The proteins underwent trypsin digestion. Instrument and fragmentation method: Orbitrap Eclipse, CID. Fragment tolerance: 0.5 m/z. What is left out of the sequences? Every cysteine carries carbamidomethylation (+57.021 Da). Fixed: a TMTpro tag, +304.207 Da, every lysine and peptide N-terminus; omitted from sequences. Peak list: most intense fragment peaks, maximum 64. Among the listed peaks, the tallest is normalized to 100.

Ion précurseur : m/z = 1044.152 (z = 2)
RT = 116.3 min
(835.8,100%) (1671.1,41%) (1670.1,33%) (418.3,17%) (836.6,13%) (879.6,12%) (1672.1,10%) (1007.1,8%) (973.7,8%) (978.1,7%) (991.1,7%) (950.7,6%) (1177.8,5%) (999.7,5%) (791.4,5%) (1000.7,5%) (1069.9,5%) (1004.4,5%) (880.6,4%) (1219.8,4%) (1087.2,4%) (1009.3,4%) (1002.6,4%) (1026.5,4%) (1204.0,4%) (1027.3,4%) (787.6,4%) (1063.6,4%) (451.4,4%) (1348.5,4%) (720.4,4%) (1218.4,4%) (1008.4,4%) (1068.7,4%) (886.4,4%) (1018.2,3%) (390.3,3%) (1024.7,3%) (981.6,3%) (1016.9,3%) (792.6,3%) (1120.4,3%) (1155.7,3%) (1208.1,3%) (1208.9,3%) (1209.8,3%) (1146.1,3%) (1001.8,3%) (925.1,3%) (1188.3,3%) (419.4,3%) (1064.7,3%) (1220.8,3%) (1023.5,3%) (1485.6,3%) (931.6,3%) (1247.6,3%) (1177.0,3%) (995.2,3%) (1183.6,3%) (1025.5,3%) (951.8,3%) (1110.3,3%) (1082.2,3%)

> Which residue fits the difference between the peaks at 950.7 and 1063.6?
The spacing comes out at 112.9. That corresponds to leucine or isoleucine (L/I), residue mass 113.1.

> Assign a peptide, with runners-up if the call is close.
IPPPMAIIAPLFAK (0.99)

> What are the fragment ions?
390.3 (a1), 418.3 (b1), 419.4 (b1 isotope), 451.4 (y1), 835.8 (y13++), 879.6 (y5), 880.6 (y5 isotope), 950.7 (y6), 951.8 (y6 isotope), 1024.7 (b7), 1025.5 (b7 isotope), 1063.6 (y7), 1064.7 (y7 isotope), 1177.0 (y8), 1208.9 (b9), 1670.1 (y13), 1671.1 (y13 isotope)

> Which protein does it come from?
Visual pigment-like receptor peropsin (RRH, O14718), residues 271 to 284.